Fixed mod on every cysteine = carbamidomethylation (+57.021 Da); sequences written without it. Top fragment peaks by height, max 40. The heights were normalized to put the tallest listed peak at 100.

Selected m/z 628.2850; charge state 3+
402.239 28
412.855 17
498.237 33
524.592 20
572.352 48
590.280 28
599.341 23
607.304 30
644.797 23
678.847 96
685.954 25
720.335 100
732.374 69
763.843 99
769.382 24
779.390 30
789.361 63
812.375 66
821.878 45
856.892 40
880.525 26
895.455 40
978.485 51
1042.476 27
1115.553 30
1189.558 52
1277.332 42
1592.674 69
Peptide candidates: {"NQNSPYHM[+15.9949]YCGIVQR": "secure"}
Chemical formula: C79H119N25O25S2 | Calculated monoisotopic mass: 1881.8250 Da | Explained intensity: 39% | Backbone bonds with an ion: 8 of 14 | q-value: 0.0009 | Residues whose order the peaks leave open: N1-N3, P5-Y6, G11-I12, V13-R15
Labelled peaks: 402.239 = y3, 572.352 = y5, 590.280 = y9²⁺, 720.335 = y11²⁺, 732.374 = y6, 763.843 = y12²⁺, 895.455 = y7, 978.485 = y8-CH4SO, 1042.476 = y8

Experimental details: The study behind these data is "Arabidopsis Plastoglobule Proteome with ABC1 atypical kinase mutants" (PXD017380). The sample under study is from Arabidopsis thaliana. The sample: strain: Col-0; time: 2.5 weeks growth; medium: soil, 16 hour photoperiod. Protease for the digest: trypsin. Instrument of acquisition: Q Exactive.